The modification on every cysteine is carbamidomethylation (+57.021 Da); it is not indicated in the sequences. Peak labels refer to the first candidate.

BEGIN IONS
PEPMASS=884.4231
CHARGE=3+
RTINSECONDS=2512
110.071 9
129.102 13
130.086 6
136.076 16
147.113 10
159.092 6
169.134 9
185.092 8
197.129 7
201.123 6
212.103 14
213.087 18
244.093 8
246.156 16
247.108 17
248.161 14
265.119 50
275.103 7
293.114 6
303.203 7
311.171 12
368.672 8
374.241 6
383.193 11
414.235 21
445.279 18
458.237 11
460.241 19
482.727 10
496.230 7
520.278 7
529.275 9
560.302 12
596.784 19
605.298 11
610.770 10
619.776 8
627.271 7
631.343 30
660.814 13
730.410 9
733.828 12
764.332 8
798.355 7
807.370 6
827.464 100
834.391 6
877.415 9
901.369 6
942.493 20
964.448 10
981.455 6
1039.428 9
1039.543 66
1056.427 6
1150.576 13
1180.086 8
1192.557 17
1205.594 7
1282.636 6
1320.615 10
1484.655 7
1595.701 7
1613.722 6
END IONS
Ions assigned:
- 147.113: y1 +K
- 303.203: y3 +GV
- 374.241: y4 +A
- 445.279: y5 +A
- 560.302: y6 +D
- 631.343: y7 +A
- 730.410: y8 +V
- 827.464: y9 +P
- 414.235: y9++
- 942.493: y10 +D
- 1039.543: y11 +P
- 520.278: y11++
- 1282.636: y13 +DQ
- 1180.086: y22++
- 293.114: b2 +EY
- 1056.427: b8
- 1484.655: b12
- 129.102: y1-H2O
- 130.086: y1-NH3
- 1150.576: y12-NH3
- 275.103: b2-H2O
- 901.369: b7-H2O
- 619.776: b10-H2O++
- 733.828: b12-H2O++
- 1595.701: b13-NH3
- 798.355: b13-NH3++
- 265.119: a2
- 169.134: internal PV-CO
- 185.092: internal PD-CO
- 197.129: internal PV
- 201.123: internal LS
- 212.103: internal PN
- 213.087: internal PD
- 244.093: internal DQ
- 383.193: internal DPVA
- 496.230: internal PNFH
- 627.271: internal PNFHM
- 764.332: internal PNFHMH
- 110.071: immonium H
- 136.076: immonium Y
Putative peptide: EYPNFHMHLSLDQPDPVADAAGVK
Reliability: 99%
Modified residues: none; Error: -0.4 ppm; Backbone bonds with an ion: 14 of 23; Precursor neutral mass: 2650.247 Da

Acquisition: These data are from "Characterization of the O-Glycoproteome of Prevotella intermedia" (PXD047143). Sampled organism(s): Prevotella intermedia ATCC 25611 = DSM 20706. Experimental condition: strain: ATCC 25611. Digestion enzyme: trypsin. The measurements were made on Orbitrap Fusion Lumos.